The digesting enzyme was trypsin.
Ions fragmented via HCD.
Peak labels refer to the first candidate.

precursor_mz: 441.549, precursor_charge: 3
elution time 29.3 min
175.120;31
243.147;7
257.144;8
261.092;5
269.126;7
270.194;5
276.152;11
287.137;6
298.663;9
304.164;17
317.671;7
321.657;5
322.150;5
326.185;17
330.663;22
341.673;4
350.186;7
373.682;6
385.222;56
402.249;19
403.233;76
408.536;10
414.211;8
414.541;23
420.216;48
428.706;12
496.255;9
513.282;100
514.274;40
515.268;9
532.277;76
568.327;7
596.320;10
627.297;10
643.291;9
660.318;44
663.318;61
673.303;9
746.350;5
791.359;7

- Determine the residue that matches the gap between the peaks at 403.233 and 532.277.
  The spacing comes out at 129.044. That corresponds to glutamate (E), residue mass 129.043.

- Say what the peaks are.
  175.120 → y1
304.164 → y2
403.233 → y3
532.277 → y4
663.318 → y5
270.194 → b2
385.222 → b3
513.282 → b4
257.144 → b4²⁺
660.318 → b5
330.663 → b5²⁺
791.359 → b6
287.137 → y2-NH3
746.350 → y6-CH4SO
496.255 → b4-NH3
596.320 → b5-CH4SO
643.291 → b5-NH3
321.657 → b5-H2O²⁺
322.150 → b5-NH3²⁺
420.216 → prec-CH4SO³⁺
261.092 → internal ME

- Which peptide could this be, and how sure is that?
  - RLDQM[Oxidation]MEVER - 99%